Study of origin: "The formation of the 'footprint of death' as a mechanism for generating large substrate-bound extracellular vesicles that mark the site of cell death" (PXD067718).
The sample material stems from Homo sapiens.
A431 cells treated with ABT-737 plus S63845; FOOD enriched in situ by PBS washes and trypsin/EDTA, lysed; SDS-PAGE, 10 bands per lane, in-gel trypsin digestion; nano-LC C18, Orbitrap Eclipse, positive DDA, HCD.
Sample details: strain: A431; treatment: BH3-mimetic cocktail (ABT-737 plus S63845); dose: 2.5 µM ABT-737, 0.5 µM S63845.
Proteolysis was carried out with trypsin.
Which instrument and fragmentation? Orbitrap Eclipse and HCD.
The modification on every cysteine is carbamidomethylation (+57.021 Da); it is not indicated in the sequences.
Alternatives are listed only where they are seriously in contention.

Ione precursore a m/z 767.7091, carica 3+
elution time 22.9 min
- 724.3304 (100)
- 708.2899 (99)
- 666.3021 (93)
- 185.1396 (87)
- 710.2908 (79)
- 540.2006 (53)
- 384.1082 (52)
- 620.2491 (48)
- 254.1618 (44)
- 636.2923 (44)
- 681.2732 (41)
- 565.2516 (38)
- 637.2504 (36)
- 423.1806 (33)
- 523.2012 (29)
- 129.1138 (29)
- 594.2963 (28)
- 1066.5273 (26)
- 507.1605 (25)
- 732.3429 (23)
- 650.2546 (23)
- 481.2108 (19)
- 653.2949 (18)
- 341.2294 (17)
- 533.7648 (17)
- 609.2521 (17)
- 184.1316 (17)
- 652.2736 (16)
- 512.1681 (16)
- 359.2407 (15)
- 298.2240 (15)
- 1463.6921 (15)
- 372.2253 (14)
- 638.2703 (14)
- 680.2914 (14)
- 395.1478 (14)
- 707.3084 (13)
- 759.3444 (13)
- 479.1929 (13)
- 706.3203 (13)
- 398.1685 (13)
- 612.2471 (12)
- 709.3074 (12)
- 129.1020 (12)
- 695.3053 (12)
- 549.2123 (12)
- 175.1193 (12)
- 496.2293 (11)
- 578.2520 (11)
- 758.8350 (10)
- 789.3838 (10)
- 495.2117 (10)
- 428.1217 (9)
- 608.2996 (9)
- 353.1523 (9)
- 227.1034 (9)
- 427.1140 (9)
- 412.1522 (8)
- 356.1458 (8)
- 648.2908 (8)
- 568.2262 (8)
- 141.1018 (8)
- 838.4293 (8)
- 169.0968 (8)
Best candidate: APEEQGLLPNGEPSQHSSAPQK - 0.60
Peak labels:
| m/z | ion |
|---|---|
| 129.10 | y1-H2O |
| 141.10 | a2 |
| 169.10 | b2 |
| 372.23 | y3 |
| 533.76 | y10++ |
| 732.34 | y14++ |
| 838.43 | b8 |
| 1066.53 | y10 |
| 1463.69 | y14 |